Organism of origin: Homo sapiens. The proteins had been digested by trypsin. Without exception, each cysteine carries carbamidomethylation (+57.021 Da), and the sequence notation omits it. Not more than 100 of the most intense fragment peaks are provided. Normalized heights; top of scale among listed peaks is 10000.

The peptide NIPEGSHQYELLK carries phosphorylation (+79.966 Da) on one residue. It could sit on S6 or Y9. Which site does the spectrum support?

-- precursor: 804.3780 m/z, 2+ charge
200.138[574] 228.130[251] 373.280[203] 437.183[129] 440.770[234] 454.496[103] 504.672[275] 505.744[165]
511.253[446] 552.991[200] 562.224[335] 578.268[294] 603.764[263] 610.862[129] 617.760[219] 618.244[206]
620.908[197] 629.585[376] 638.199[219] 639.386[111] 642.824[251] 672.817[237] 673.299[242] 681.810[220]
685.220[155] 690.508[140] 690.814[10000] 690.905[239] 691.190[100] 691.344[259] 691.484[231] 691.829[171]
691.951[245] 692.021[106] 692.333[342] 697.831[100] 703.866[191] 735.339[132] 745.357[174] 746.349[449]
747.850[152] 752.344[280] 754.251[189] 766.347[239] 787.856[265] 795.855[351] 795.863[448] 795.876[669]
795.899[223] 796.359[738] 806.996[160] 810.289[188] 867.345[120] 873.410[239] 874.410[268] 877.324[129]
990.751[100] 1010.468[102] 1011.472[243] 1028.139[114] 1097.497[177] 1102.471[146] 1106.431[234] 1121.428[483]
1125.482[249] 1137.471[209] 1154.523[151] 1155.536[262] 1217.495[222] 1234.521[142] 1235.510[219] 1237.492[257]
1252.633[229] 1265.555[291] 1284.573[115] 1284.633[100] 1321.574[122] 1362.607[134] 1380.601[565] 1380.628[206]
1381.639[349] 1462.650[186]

ion(s): y7^2 at 505.744, y5 at 745.357 and y6 at 873.410 | fits: Y9 | does not fit: S6. site: Y9 | peptide: NIPEGSHQY[Phospho]ELLK.

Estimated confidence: high
What each peak is: 690.81 [y11^2]; 796.36 [prec-17^2+i]; 200.14 [a2]; 795.86 [prec-17^2]; 511.25 [b5]; 1265.56 [y10-18]; 228.13 [b2]; 873.41 [y6]; 1106.43 [b9]; 681.81 [y11-18^2]; 638.20 [HQY[Phospho]E internal]; 618.24 [b10^2]; 1380.63 [y11]; 373.28 [y3]; 1097.50 [y8]; 745.36 [y5]; 505.74 [y7^2]; 1154.52 [y9]; 1362.61 [y11-18]; 735.34 [b7]; 1010.47 [y7]